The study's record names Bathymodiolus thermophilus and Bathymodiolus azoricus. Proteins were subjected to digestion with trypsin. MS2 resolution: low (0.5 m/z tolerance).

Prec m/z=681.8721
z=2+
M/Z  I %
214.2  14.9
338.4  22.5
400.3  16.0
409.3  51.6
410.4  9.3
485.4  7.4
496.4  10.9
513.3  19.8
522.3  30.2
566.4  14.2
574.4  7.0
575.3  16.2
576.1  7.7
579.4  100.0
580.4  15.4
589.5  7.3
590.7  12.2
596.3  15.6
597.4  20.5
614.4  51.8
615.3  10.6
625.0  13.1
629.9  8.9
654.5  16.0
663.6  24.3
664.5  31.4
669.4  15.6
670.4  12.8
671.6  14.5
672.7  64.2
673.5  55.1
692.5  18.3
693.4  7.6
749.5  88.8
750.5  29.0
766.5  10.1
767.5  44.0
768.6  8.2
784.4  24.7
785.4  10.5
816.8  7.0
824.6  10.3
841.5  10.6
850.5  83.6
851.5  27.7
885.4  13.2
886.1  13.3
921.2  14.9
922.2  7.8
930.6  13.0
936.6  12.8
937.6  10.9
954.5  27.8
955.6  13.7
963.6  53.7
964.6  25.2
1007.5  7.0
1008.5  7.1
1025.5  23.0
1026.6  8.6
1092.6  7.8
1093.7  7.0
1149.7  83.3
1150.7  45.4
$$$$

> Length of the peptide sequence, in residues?
Length: 13 residues.

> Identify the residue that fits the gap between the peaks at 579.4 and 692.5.
That is a gap of 113.1, so it matches leucine or isoleucine (L/I) (residue mass 113.1).

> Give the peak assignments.
  338.4 y(2) +YR
  409.3 y(3) +A
  522.3 y(4) +I
  579.4 y(5) +G
  692.5 y(6) +L
  749.5 y(7) +G
  850.5 y(8) +T
  963.6 y(9) +L
  1092.6 y(10) +E
  1149.7 y(11) +G
  575.3 y(11)^2+
  625.0 y(12)^2+ +V
  214.2 b(2) +NV
  400.3 b(4) +GE
  513.3 b(5) +L
  614.4 b(6) +T
  784.4 b(8) +GL
  841.5 b(9) +G
  954.5 b(10) +I
  1025.5 b(11) +A
  496.4 b(5)-NH3
  596.3 b(6)-H2O
  597.4 b(6)-NH3
  766.5 b(8)-H2O
  767.5 b(8)-NH3
  936.6 b(10)-H2O
  1007.5 b(11)-H2O
  1008.5 b(11)-NH3
  485.4 a(5)
  672.7 parent-H2O^2+
  410.4 y(3) isotope
  580.4 y(5) isotope
  615.3 b(6) isotope
  693.4 y(6) isotope
  750.5 y(7) isotope
  768.6 b(8)-NH3 isotope
  785.4 b(8) isotope
  851.5 y(8) isotope
  955.6 b(10) isotope
  964.6 y(9) isotope
  1026.6 b(11) isotope
  1150.7 y(11) isotope

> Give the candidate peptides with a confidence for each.
NVGELTGLGIAYR, almost certain, 99%

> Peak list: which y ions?
y2, y3, y4, y5, y6, y7, y8, y9, y10, y11 and y12.

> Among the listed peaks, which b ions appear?
b2, b4, b5, b6, b8, b9, b10 and b11.